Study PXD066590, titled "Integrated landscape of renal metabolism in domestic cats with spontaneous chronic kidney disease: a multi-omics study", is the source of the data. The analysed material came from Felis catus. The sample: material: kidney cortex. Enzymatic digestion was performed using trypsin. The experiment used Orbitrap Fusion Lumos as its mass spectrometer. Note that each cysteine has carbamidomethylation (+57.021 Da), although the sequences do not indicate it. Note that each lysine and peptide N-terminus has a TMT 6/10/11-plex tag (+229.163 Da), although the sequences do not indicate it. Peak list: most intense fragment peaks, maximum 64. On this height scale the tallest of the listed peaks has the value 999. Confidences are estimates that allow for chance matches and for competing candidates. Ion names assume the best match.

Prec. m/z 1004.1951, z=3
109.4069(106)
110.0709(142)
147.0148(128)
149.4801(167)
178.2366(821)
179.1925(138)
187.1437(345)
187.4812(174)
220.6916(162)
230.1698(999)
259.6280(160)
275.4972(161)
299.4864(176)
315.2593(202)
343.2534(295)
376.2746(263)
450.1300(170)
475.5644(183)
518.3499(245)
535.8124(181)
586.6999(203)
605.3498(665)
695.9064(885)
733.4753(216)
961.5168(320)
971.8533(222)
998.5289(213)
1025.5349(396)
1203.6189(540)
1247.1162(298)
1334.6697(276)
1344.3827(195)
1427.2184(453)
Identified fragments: {"376.27": "y1", "518.35": "y3", "695.91": "y8(2+)", "1025.53": "y13(2+)", "1203.62": "y16(2+)", "1334.67": "y18(2+)", "343.25": "b1", "605.35": "b3", "961.52": "b6", "1247.12": "b16(2+)", "315.26": "a1", "998.53": "prec-17(3+)", "230.17": "cleaved tag"}
Plausible peptides:
- IFDLQDWTQEDERDKDAAK - 0.90
PTMs: only the fixed ones; Calculated monoisotopic mass: 3009.5652 Da; Precursor error: -0.6 ppm; Intensity explained: 55%; Bond coverage: 6 of 18; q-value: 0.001; Protein match: Succinate--CoA ligase [ADP-forming] subunit beta, mitochondrial (SUCLA2, A0ABI7ZC75); Location: 292-310; Species: Felis catus; Precursor neutral mass: 3009.563 Da; Residues whose order the peaks leave open: F2-D3, L4-D6, W7-D11, E12-D16